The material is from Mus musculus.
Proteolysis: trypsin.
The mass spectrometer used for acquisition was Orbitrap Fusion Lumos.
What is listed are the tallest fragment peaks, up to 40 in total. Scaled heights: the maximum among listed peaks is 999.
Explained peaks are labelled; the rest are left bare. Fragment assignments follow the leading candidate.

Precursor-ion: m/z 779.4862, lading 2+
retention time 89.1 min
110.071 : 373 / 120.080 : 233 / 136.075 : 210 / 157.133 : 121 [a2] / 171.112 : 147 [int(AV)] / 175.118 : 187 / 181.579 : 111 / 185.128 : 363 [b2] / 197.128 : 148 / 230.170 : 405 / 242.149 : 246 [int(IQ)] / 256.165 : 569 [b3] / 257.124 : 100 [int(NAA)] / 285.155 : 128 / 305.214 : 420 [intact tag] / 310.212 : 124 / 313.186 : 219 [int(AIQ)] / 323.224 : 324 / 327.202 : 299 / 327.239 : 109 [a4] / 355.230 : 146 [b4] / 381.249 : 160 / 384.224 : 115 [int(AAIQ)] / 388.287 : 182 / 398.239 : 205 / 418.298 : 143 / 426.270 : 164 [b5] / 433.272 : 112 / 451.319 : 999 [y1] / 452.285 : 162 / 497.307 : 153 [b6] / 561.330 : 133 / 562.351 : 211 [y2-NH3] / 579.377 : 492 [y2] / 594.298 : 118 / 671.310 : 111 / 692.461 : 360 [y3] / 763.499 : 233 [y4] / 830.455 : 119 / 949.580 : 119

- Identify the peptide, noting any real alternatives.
  - LAAVAAINAAIQK(+304.21) 0.99

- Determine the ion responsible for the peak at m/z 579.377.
  The peak at m/z 579.377 is assigned to y2, which represents the last 2 residues (QK), charge 1+.

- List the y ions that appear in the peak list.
  y1, y2, y3 and y4.

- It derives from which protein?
  Ras GTPase-activating-like protein IQGAP1 (Iqgap1, Q9JKF1), residues 389 to 401.